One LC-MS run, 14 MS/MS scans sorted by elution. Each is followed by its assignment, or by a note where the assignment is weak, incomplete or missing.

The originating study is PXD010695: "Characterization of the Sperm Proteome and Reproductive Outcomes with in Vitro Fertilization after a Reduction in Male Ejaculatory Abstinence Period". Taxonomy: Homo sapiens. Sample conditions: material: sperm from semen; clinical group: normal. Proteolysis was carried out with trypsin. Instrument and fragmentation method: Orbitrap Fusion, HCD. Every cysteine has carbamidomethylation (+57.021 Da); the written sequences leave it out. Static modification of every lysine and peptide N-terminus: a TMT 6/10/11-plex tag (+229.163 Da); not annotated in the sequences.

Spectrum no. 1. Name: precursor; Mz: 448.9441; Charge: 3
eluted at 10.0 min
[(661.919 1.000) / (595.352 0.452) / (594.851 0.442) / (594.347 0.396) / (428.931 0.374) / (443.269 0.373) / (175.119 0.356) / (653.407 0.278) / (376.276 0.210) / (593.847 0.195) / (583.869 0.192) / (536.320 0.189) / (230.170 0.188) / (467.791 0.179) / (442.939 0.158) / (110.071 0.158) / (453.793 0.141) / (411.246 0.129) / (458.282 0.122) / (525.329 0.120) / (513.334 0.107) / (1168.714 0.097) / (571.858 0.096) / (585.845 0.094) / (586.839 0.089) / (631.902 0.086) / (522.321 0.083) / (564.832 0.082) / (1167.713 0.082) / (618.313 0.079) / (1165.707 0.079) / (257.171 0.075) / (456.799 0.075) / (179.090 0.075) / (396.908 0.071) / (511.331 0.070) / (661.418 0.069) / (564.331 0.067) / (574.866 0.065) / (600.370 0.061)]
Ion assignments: 175.119 y1 +R | 411.246 y3 +HV | 467.791 b4(2+) | 536.320 b5(2+) +H | 442.939 p-H2O(3+) | 443.269 p-NH3(3+) | 110.071 imm H | 230.170 cleaved tag
Hits:
#1 KVPEHVR + a sodium ion in place of a proton (+21.982 Da) (site open), probability 30%
Precursor neutral mass: 1343.810 Da

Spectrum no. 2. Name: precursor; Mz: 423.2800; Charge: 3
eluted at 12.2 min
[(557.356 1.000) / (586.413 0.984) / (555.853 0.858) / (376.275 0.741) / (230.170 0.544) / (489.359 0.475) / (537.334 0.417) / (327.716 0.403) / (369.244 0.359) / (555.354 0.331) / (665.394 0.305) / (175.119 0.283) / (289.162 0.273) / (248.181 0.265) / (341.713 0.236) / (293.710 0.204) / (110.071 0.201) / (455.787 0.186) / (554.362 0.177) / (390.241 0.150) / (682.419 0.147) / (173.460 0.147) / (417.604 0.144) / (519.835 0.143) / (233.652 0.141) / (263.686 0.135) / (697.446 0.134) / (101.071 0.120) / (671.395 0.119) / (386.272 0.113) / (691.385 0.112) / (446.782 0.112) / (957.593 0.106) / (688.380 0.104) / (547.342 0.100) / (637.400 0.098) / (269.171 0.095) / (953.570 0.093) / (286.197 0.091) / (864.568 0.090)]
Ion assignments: 376.275 y1 +K | 489.359 y2 +L | 586.413 y3 +P | 293.710 y3(2+) | 386.272 b1 +R | 554.362 b3 +PA | 682.419 b4 +Q | 341.713 b4(2+) | 390.241 b5(2+) +P | 446.782 b6(2+) +L | 697.446 y4-NH3 | 233.652 b2-NH3(2+) | 537.334 b3-NH3 | 269.171 b3-NH3(2+) | 665.394 b4-NH3 | 417.604 p-NH3(3+) | 101.071 imm Q | 230.170 cleaved tag
Hits:
#1 RPAQPLK, probability 98%
Precursor neutral mass: 1266.818 Da
Termini: one end was not made by the enzyme

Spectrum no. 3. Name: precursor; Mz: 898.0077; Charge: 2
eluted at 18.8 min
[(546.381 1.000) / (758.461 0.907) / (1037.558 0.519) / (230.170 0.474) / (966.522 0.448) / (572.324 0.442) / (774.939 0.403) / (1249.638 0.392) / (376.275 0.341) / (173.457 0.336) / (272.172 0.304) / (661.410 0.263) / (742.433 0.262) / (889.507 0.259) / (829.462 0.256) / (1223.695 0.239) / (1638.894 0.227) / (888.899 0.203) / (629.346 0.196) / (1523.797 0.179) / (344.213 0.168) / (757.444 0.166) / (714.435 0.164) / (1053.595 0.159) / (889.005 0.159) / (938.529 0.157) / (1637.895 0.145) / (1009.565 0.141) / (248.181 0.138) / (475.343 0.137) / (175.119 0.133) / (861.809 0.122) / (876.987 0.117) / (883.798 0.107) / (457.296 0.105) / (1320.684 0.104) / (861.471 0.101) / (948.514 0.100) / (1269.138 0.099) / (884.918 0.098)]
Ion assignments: 376.275 y1 +K | 475.343 y2 +V | 546.381 y3 +A | 661.410 y4 +N[+0.9840] | 758.461 y5 +P | 1053.595 y8 +SHA | 1223.695 y10 +GI | 344.213 b1 +N | 457.296 b2 +L | 572.324 b3 +D | 629.346 b4 +G | 742.433 b5 +I | 829.462 b6 +S | 966.522 b7 +H | 1037.558 b8 +A | 1249.638 b10 +PN[+0.9840] | 1320.684 b11 +A | 948.514 b7-H2O | 714.435 a5 | 938.529 a7 | 1009.565 a8 | 889.005 p-H2O(2+) | 230.170 cleaved tag | 889.507 p-H2O(2+) 13C
Hits:
#1 NLDGISHAPN[+0.9840]AVK, probability 99%
Precursor neutral mass: 1794.001 Da

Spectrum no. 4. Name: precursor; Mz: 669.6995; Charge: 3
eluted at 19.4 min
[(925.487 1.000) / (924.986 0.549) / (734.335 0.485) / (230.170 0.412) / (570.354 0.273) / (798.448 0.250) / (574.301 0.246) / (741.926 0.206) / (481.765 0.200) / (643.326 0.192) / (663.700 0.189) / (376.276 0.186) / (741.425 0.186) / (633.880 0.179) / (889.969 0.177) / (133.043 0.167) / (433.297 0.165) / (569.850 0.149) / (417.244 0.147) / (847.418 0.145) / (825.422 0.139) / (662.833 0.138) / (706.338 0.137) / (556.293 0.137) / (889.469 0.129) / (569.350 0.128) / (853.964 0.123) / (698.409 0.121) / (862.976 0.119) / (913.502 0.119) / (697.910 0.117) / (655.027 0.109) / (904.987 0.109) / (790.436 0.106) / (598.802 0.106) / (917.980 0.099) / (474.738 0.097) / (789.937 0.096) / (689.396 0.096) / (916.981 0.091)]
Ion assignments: 376.276 y1 +K | 433.297 y2 +G | 570.354 y3 +H | 481.765 y6(2+) +E[+21.9819]QI | 798.448 b6-NH3 | 663.700 p-H2O(3+) | 230.170 cleaved tag
Hits:
#1 GSISIQTEEQIHGK and a sodium ion in place of a proton (+21.982 Da), position not fixed by the fragments, probability 40%
Precursor neutral mass: 2006.077 Da

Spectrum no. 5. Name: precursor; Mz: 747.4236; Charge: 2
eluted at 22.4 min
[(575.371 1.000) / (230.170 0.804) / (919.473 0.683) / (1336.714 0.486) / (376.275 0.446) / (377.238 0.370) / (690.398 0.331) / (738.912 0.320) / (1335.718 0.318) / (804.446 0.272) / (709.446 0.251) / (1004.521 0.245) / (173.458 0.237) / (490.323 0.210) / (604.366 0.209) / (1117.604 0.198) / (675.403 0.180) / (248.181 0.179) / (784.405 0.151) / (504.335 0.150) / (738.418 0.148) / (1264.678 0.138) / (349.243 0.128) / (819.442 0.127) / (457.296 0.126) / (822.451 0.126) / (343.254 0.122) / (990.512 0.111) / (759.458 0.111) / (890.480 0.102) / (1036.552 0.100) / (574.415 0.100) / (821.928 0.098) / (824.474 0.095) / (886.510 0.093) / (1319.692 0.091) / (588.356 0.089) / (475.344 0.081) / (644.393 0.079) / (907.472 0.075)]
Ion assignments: 376.275 y1 +K | 504.335 y2 +Q | 575.371 y3 +A | 690.398 y4 +N[+0.9840] | 819.442 y5 +E | 890.480 y6 +A | 1004.521 y7 +N | 1117.604 y8 +L | 377.238 b1 +F | 490.323 b2 +L | 604.366 b3 +N | 675.403 b4 +A | 804.446 b5 +E | 919.473 b6 +N[+0.9840] | 990.512 b7 +A | 349.243 a1 | 738.418 p-H2O(2+) | 738.912 p-NH3(2+) | 230.170 cleaved tag
Hits:
#1 FLNAEN[+0.9840]AQK, probability 99%
Precursor neutral mass: 1492.833 Da

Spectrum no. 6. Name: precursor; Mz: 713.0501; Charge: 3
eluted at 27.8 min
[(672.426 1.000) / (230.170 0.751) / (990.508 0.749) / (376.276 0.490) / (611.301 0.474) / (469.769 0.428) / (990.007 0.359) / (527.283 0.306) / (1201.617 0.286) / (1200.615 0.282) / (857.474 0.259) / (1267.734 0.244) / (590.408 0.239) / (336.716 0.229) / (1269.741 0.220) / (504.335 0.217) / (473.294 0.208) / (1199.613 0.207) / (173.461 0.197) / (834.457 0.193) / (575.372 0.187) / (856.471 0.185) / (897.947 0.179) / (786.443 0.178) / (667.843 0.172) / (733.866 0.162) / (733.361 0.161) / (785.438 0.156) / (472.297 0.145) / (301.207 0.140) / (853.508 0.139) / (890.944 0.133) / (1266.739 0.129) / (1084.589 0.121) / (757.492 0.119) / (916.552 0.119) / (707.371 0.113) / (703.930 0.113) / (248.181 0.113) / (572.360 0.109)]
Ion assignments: 376.276 y1 +K | 504.335 y2 +Q | 575.372 y3 +A | 672.426 y4 +P | 336.716 y4(2+) | 916.552 y6 +LM | 527.283 y7(2+) +D[+21.9819] | 897.947 y14(2+) | 472.297 b2 +LE | 785.438 b5 +QGQ | 856.471 b6 +A | 1084.589 b8 +ID | 786.443 y5-NH3 | 572.360 a3 | 707.371 p-NH3(3+) | 230.170 cleaved tag
Hits:
#1 LEQGQAIDDLMPAQK with a sodium ion in place of a proton (+21.982 Da) (unlocalised), probability 90%
Precursor neutral mass: 2136.128 Da

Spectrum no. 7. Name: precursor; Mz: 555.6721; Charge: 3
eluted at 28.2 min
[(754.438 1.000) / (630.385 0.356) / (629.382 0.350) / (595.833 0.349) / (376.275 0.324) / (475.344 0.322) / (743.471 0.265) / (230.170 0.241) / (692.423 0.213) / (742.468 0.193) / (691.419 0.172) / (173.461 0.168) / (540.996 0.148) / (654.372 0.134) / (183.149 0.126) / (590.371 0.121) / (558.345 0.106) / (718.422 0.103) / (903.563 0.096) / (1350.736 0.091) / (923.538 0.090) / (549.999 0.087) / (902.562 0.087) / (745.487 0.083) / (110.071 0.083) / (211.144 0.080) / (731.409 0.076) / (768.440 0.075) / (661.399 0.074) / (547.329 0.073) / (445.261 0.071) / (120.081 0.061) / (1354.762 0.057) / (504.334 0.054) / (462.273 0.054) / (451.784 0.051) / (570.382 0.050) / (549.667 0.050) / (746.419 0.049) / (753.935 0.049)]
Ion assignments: -
Hits: unidentified
Precursor neutral mass: 1663.994 Da

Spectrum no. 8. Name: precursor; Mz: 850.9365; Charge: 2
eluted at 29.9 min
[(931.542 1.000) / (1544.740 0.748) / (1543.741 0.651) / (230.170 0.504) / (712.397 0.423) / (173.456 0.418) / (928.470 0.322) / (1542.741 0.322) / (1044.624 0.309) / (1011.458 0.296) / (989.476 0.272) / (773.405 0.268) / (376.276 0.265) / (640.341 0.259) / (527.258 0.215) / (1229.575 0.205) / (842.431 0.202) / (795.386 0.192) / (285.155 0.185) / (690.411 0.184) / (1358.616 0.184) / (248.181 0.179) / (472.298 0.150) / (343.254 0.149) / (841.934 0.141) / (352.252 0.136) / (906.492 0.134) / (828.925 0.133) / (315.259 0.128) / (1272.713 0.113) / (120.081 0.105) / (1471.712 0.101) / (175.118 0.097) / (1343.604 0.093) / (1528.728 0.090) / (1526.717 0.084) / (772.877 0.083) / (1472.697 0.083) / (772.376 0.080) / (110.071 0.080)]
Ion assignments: 376.276 y1 +K | 690.411 y3 +QW | 928.470 y5 +TD[+21.9819] | 1229.575 y7 +WD | 1358.616 y8 +E | 343.254 b1 +I | 472.298 b2 +E | 773.405 b4 +WD | 1011.458 b6 +TD[+21.9819] | 315.259 a1 | 841.934 p-H2O(2+) | 230.170 cleaved tag | 842.431 p-H2O(2+) 13C
Hits:
#1 IEWDTDQWK, carrying a sodium ion in place of a proton (+21.982 Da) at an undetermined site, probability 90%
Precursor neutral mass: 1699.858 Da

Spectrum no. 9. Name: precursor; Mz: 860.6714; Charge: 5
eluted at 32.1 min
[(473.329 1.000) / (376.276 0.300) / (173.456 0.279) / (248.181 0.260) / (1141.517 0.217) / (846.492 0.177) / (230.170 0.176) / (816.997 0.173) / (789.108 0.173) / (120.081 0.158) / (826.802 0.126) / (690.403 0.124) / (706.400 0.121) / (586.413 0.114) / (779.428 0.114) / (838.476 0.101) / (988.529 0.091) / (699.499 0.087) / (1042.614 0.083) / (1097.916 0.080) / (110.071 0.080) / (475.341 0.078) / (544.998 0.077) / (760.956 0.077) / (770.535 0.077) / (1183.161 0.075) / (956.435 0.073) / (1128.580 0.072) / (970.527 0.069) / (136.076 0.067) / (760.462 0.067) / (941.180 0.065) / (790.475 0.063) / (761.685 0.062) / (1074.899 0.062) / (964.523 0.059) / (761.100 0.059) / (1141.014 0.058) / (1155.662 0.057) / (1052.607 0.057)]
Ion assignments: 376.276 y1 +K | 473.329 y2 +P | 586.413 y3 +I | 699.499 y4 +L | 770.535 y5 +A | 816.997 b10(2+) | 544.998 b10(3+) | 1052.607 b14(2+) | 1183.161 b17(2+) +GFG | 789.108 b17(3+) | 826.802 b18(3+) +L | 941.180 b21(3+) +VED | 120.081 imm F | 136.076 imm Y | 230.170 cleaved tag
Hits:
#1 REPPPVKQELPPYNGFGLVEDSAQNCFALIPK at M+1, probability 80%
Precursor neutral mass: 4298.321 Da (M+1 peak)

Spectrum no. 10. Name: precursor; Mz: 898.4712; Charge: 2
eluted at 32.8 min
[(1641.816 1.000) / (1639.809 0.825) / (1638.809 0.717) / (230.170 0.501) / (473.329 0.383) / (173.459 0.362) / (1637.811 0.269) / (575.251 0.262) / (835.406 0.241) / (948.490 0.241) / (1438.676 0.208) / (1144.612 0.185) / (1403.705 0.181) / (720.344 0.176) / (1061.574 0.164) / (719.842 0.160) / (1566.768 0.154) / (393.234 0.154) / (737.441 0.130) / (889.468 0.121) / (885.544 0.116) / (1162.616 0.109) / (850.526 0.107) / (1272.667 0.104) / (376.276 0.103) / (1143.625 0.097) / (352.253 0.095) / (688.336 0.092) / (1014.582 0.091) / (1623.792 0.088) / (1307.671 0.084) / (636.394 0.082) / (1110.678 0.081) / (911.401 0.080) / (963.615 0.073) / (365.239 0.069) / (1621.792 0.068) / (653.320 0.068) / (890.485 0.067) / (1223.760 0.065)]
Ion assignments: -
Hits: unidentified
Precursor neutral mass: 1794.928 Da

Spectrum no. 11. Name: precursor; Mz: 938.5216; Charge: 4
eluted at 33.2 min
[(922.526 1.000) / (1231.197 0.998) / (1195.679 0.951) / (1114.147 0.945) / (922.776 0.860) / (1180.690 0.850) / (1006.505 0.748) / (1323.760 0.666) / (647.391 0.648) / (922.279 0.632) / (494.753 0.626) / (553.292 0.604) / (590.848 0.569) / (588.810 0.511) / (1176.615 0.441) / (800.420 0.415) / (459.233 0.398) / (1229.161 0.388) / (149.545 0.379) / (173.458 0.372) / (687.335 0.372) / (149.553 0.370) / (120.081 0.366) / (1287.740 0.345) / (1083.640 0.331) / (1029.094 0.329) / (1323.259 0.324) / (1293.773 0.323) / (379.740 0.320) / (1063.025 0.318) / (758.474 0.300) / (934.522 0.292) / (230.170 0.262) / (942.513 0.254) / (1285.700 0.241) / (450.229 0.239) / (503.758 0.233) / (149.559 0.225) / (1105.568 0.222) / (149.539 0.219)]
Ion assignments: 758.474 y4 | 379.740 y4(2+) | 1083.640 y7 +PLD | 1180.690 y8 +P | 590.848 y8(2+) | 1293.773 y9 +L | 647.391 y9(2+) | 1029.094 y13(2+) | 1114.147 y15(2+) +GI | 1195.679 y16(2+) +Y | 1231.197 y17(2+) +A | 1287.740 y18(2+) +L | 1323.259 y19(2+) +A | 1006.505 b7 | 1105.568 b8 +V | 1176.615 b9 +A | 1229.161 b18(2+) | 1285.700 b19(2+) +L | 942.513 b7-CH4SO | 922.279 p-CH4SO(4+) | 230.170 cleaved tag | 922.526 p-CH4SO(4+) 13C | 922.776 p-CH4SO(4+) 13C2 | 1323.760 y19(2+) 13C
Hits:
#1 LM[+15.9949]NETTAVALAYGIYKQDLPPLDEKPR at M+1, probability 90%
Precursor neutral mass: 3750.057 Da (M+1 peak)

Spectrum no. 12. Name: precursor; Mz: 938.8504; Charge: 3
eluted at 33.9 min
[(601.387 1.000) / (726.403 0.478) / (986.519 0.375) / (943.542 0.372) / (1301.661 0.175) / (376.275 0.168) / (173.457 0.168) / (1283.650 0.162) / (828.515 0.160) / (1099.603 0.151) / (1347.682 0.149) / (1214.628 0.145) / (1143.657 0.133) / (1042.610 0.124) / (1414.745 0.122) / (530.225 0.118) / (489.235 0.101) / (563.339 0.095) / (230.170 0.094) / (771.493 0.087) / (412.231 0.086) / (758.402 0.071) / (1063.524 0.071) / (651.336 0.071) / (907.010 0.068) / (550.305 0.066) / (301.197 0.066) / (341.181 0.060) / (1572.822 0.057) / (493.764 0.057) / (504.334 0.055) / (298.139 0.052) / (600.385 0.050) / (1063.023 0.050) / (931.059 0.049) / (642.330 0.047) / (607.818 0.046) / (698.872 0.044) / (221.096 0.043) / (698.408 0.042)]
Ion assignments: 376.275 y1 +K | 504.334 y2 +Q | 601.387 y3 +P | 301.197 y3(2+) | 771.493 y5 +GI | 828.515 y6 +G | 943.542 y7 +N[+0.9840] | 1042.610 y8 +V | 1143.657 y9 +T | 563.339 b3 +LGY | 726.403 b4 +Y | 986.519 b6 +PY | 1099.603 b7 +I | 1214.628 b8 +D | 1301.661 b9 +S | 1414.745 b10 +I | 1572.822 b12 +TG | 1283.650 b9-H2O | 698.408 a4 | 489.235 internal-PYID | 230.170 cleaved tag
Hits:
#1 LGYYPYIDSITGVTVN[+0.9840]GGIPQK, probability 99%
Precursor neutral mass: 2813.529 Da

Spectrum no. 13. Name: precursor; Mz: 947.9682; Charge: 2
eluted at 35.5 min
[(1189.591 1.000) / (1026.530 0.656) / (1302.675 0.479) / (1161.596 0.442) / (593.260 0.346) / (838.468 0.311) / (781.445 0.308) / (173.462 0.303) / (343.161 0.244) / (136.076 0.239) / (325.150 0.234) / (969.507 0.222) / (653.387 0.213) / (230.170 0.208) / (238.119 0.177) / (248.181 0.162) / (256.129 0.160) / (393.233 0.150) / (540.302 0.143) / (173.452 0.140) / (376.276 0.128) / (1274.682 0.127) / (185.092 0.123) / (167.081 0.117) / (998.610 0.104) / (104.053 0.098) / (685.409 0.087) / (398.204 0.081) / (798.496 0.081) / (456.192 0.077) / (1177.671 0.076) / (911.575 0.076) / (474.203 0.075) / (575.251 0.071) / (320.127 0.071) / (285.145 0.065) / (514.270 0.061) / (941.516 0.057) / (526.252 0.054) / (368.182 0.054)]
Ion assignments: 593.260 y6 | 393.233 b1 +Y | 540.302 b2 +F | 653.387 b3 +L | 781.445 b4 +Q | 838.468 b5 +G | 969.507 b6 +M | 1026.530 b7 +G | 1189.591 b8 +Y | 1302.675 b9 +I | 320.127 y3-H2O | 575.251 y6-H2O | 941.516 a6 | 1161.596 a8 | 1274.682 a9 | 167.081 internal-PS-H2O | 185.092 internal-PS | 238.119 internal-PSA-H2O | 256.129 internal-PSA | 343.161 internal-PSAS | 474.203 internal-PSASM | 104.053 imm M | 136.076 imm Y | 230.170 cleaved tag
Hits:
#1 YFLQGMGYIPSASMT, probability 99%
Precursor neutral mass: 1893.922 Da
Termini: one end was not made by the enzyme

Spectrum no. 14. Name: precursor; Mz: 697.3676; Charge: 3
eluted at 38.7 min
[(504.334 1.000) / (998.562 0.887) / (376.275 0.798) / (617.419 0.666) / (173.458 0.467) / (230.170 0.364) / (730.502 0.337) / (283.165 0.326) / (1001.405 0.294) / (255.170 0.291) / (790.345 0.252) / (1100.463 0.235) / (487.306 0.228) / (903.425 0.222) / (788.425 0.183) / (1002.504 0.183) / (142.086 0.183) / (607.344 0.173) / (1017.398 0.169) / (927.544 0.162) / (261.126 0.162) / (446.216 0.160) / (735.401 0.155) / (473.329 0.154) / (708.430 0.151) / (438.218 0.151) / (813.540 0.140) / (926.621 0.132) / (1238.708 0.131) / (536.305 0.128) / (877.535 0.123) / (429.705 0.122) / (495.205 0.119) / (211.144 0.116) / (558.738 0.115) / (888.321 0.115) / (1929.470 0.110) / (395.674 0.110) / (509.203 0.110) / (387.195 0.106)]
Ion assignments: 376.275 y1 +K | 504.334 y2 +Q | 617.419 y3 +I | 730.502 y4 +L | 877.535 y5 +M[+15.9949] | 888.321 b5 | 1001.405 b6 +I | 1100.463 b7 +V | 487.306 y2-NH3 | 813.540 y5-CH4SO | 926.621 y6-CH4SO | 790.345 b5-H3PO4 | 903.425 b6-H3PO4 | 1002.504 b7-H3PO4 | 261.126 internal-LM[+15.9949] | 230.170 cleaved tag
Hits:
#1 MDMS[+79.9663]NIVLM[+15.9949]LIQK, probability 90%
Precursor neutral mass: 2089.081 Da